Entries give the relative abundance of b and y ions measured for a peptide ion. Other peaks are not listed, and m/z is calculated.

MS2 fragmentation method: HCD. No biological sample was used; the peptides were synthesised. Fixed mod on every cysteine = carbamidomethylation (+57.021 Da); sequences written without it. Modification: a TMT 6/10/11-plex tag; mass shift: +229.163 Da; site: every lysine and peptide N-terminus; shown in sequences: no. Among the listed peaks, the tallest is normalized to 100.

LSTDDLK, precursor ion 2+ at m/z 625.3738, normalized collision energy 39
```
343.254   57 b1+
376.276   56 y1+
430.286   25 b2+
489.360   100 y2+
531.334   9 b3+
604.387   40 y3+
646.361   39 b4+
719.414   9 y4+
761.388   66 b5+
820.461   10 y5+
874.472   9 b6+
907.493   26 y6+
```

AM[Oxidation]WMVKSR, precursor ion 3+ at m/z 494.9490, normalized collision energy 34
```
175.119   100 y1+
262.151   14 y2+
301.207   31 b1+
310.208   8 y3++
359.742   12 y4++
425.263   14 y5++
448.243   25 b2+
518.302   31 y6++
591.820   6 y7++
611.348   27 b6++
619.409   4 y3+
634.322   24 b3+
654.864   18 b7++
718.477   6 y4+
765.363   8 b4+
849.518   4 y5+
```

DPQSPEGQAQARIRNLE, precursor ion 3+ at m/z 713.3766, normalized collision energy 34
```
148.060   5 y1+
261.145   3 y2+
345.197   95 b1+
436.259   1 y7++
442.250   3 b2+
500.288   2 y8++
531.289   5 y4+
535.807   3 y9++
570.308   24 b3+
599.836   1 y10++
628.347   33 y11++
644.373   6 y5+
657.341   38 b4+
692.868   1 y12++
741.395   12 y13++
747.879   4 b12++
754.393   1 b5+
784.911   10 y14++
804.421   2 b13++
848.940   3 y15++
883.436   10 b6+
897.466   100 y16++
940.457   4 b7+
1068.516   2 b8+
1139.553   1 b9+
1255.687   1 y11+
1481.782   1 y13+
```

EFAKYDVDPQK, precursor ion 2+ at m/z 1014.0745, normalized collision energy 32
```
359.213   3 b1+
376.276   10 y1+
504.334   1 y2+
506.281   3 b2+
577.318   3 b3+
601.387   100 y3+
606.837   2 b6++
713.885   11 b8++
716.414   3 y4+
725.919   2 y8++
761.438   1 y9++
815.482   8 y5+
826.440   1 b10++
834.972   7 y10++
930.509   3 y6+
934.576   6 b4+
1093.573   4 y7+
1097.640   4 b5+
1212.667   15 b6+
1311.735   4 b7+
1426.762   64 b8+
1450.831   1 y8+
1651.873   1 b10+
1668.936   1 y10+
```

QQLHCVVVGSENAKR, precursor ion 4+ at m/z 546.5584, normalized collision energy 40
```
175.119   29 y1+
302.211   2 y3++
358.229   27 b1+
359.232   18 y4++
368.719   35 b4++
423.753   2 y5++
448.734   38 b5++
467.269   4 y6++
486.287   100 b2+
495.780   22 y7++
498.268   11 b6++
528.954   5 y12+++
545.314   53 y8++
547.803   5 b7++
594.849   63 y9++
597.337   2 b8++
599.371   93 b3+
644.383   39 y10++
670.372   2 b14+++
717.457   4 y4+
724.398   39 y11++
733.885   2 b11++
736.430   18 b4+
792.928   4 y12++
846.500   2 y5+
896.461   3 b5+
933.531   10 y6+
990.553   22 y7+
1089.621   17 y8+
1188.690   9 y9+
1287.758   2 y10+
```